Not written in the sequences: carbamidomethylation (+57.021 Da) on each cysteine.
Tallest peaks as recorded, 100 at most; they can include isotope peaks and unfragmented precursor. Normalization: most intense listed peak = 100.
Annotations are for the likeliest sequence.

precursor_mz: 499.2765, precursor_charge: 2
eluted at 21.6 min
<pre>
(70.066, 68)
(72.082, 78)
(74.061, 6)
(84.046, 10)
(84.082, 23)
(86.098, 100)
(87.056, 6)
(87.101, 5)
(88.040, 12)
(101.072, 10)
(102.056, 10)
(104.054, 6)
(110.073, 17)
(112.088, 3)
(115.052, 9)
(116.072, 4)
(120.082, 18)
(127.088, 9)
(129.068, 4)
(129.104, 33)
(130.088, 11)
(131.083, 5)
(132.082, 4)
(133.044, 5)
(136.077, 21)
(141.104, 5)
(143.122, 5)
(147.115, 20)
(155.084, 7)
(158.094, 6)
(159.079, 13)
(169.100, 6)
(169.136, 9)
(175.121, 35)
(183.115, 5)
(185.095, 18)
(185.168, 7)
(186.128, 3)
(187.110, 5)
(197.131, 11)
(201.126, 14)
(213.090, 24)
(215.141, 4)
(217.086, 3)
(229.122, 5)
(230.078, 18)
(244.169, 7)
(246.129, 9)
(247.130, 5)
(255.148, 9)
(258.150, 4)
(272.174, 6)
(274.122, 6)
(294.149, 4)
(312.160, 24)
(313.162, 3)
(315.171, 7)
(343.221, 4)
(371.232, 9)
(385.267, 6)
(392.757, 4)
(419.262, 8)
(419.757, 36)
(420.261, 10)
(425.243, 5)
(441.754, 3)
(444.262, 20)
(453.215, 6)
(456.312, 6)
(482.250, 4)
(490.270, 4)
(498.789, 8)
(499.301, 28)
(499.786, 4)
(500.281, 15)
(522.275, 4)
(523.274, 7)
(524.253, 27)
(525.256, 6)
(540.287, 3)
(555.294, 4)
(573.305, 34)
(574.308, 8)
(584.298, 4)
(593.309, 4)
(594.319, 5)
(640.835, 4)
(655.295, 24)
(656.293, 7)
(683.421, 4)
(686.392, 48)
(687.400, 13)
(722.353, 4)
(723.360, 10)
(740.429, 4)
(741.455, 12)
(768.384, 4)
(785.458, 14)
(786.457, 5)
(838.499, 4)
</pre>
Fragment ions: y1 (175.121); y2 (272.174); y4 (444.262); y5 (573.305); y6 (686.392); y7 (785.458); b2 (213.090); b3 (312.160); b4 (425.243); y1-NH3 (158.094); y2-NH3 (255.148); y5-H2O (555.294); b3-H2O (294.149); a1 (88.040); a2 (185.095); p-H2O^2+ (490.270); int. AP-CO (141.104); int. AP (169.100); int. PV-CO (169.136); int. PV (197.131); immonium P (70.066); immonium V (72.082); immonium T (74.061); immonium E-H2O (84.046); immonium L/I (86.098); immonium E (102.056); immonium R-NH3 (112.088); immonium L/I isotope (87.101); b3 isotope (313.162); y5 isotope (574.308); y6 isotope (687.400); y7 isotope (786.457)
Assignment: DPVLETAPR - 99%
Modifications: none
Calculated mass: 996.5240 Da
Precursor mass error: +14.5 ppm
Share of listed intensity explained: 49%
Bond coverage: 6 of 8
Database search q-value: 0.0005
Protein: Persulfide dioxygenase ETHE1, mitochondrial (ETHE1, O95571)
Location: 52-60
Precursor neutral mass: 996.538 Da
Stretches of unproven order: D1-P2, T6-A7

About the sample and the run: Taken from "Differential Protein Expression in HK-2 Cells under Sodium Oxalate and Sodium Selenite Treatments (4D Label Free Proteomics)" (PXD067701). This one is from Homo sapiens. Experimental condition: strain: HK-2; material: cells; treatment: sodium oxalate. The peptides result from digestion with trypsin. Instrument and fragmentation method: Q Exactive, HCD.